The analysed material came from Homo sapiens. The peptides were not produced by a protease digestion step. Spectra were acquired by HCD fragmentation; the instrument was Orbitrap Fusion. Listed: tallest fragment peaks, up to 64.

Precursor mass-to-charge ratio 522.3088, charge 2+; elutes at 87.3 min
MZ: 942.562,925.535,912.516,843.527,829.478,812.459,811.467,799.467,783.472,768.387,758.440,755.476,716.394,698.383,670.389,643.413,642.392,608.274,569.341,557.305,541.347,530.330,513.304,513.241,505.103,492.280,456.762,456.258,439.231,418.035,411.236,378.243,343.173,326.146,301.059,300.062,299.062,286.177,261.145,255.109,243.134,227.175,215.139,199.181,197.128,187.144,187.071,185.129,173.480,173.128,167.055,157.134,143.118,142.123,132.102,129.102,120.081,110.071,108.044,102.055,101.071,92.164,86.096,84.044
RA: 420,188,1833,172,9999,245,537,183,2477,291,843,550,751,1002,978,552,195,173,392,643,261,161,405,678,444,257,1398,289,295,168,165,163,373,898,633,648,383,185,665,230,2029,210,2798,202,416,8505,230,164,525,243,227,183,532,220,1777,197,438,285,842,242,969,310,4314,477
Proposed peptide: TLADRLLEL [very high]
Mods: none | Matched intensity: 77% | Cleavages seen: 8 of 8 | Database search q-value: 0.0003 | Protein: Translation factor GUF1, mitochondrial (GUF1, Q8N442) | Location: 83-91 | Organism: Homo sapiens | Precursor neutral mass: 1042.603 Da | Order not fixed by the main ion series: none
Ions assigned: 84.044 -> imm(E-H2O) | 86.096 -> imm(L/I) | 102.055 -> imm(E) | 132.102 -> y1+ | 157.134 -> int. LA-CO | 185.129 -> int. LA | 187.071 -> int. AD | 187.144 -> a2+ | 197.128 -> b2-H2O+ | 199.181 -> int. LL-CO | 215.139 -> b2+ | 227.175 -> int. LL | 243.134 -> y2-H2O+ | 261.145 -> y2+ | 286.177 -> b3+ | 343.173 -> int. ADR | 456.258 -> int. LADR | 456.762 -> b8++ | 513.304 -> precursor-H2O++ | 557.305 -> b5+ | 642.392 -> a6+ | 643.413 -> y5+ | 670.389 -> b6+ | 755.476 -> a7+ | 758.440 -> y6+ | 783.472 -> b7+ | 811.467 -> y7-H2O+ | 812.459 -> y7-NH3+ | 829.478 -> y7+ | 912.516 -> b8+ | 925.535 -> y8-NH3+ | 942.562 -> y8+